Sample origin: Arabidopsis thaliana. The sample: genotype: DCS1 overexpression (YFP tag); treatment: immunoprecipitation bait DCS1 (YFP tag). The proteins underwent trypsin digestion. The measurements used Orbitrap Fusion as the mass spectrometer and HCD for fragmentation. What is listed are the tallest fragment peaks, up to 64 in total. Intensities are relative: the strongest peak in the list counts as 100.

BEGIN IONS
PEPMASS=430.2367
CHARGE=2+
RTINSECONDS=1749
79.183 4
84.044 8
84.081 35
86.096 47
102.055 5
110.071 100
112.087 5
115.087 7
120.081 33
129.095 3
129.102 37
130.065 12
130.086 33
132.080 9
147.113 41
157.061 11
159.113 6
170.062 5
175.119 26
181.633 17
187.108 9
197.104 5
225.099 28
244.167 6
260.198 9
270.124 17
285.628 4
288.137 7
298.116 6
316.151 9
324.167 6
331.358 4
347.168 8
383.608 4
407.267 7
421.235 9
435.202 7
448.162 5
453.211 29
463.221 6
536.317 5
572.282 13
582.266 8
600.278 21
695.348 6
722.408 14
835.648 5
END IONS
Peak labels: 147.113 = y1+ +K, 260.198 = y2+ +L, 407.267 = y3+ +F, 722.408 = y6+ +SVE, 225.099 = b2+ +HS, 324.167 = b3+ +V, 453.211 = b4+ +E, 600.278 = b5+ +F, 129.102 = y1-H2O+, 130.086 = y1-NH3+, 435.202 = b4-H2O+, 582.266 = b5-H2O+, 695.348 = b6-H2O+, 197.104 = a2+, 572.282 = a5+, 421.235 = p-H2O++, 159.113 = internal SV-CO, 187.108 = internal SV, 316.151 = internal SVE, 463.221 = internal SVEF, 84.044 = immonium E-H2O, 84.081 = immonium K-NH3, 86.096 = immonium L/I, 102.055 = immonium E, 110.071 = immonium H, 120.081 = immonium F
Interpretation: HSVEFLK
Chance of being right: 99%
Modifications: none; Precursor mass error: -1.3 ppm; Share of listed intensity explained: 76%; Backbone bonds with an ion: 6 of 6; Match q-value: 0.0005; Source protein: Protein EXPORTIN 1A (XPO1, Q9SMV6); Protein positions: 677-683; Taxon: Arabidopsis thaliana; Residues the ladder does not order: none